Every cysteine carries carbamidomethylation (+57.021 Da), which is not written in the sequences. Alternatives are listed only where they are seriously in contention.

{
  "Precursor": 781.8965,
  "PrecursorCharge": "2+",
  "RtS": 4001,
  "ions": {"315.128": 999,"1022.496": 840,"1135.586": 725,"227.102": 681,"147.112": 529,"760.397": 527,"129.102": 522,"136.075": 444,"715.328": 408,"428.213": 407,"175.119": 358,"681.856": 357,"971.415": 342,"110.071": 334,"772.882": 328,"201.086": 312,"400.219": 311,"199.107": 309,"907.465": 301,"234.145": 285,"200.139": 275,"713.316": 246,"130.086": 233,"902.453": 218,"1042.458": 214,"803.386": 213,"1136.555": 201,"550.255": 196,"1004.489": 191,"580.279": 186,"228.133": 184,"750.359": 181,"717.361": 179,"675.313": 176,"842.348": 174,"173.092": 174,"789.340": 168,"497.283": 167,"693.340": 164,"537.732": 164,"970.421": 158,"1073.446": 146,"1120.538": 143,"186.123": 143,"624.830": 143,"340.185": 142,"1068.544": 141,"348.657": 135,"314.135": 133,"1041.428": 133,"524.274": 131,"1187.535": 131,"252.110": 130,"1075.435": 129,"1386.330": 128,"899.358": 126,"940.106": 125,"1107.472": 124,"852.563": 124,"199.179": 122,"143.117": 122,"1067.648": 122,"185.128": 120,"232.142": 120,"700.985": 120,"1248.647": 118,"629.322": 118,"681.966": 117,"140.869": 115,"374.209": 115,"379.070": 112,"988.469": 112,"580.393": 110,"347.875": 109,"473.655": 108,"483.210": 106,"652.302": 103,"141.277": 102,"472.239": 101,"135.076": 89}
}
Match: AENLLDTLSDKESK [almost certain, 99%]
Modifications: none; Elemental formula: C65H111N17O27; Calculated mass: 1561.7835 Da; Precursor mass error: -3.3 ppm; Intensity explained: 38%; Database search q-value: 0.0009; Protein: Auxin transport protein BIG (AXG93_4324s1370, A0A176VZX8); Location: 4737-4750; Protein's organism: Marchantia polymorpha
Annotated peaks:
147.112 y1
234.145 y2
693.340 y6
907.465 y8
1022.496 y9
1135.586 y10
624.830 y11++
681.856 y12++
201.086 b2
315.128 b3
428.213 b4
129.102 y1-H2O
130.086 y1-NH3
1004.489 y9-H2O
524.274 b5-NH3
173.092 a2
400.219 a4
772.882 prec-H2O++

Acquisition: The sample under study is from Marchantia polymorpha. Recorded for this sample: run type: fraction series; material: thallus with rhizoids; pooled conditions: Tak-1, Tak-2, Mpfer-1, Mpmri-1; extract: strong cation exchange fractionation; fraction: SCX fraction 7. Proteins were digested with trypsin. Mass spectrometer Q Exactive Plus, fragmentation HCD.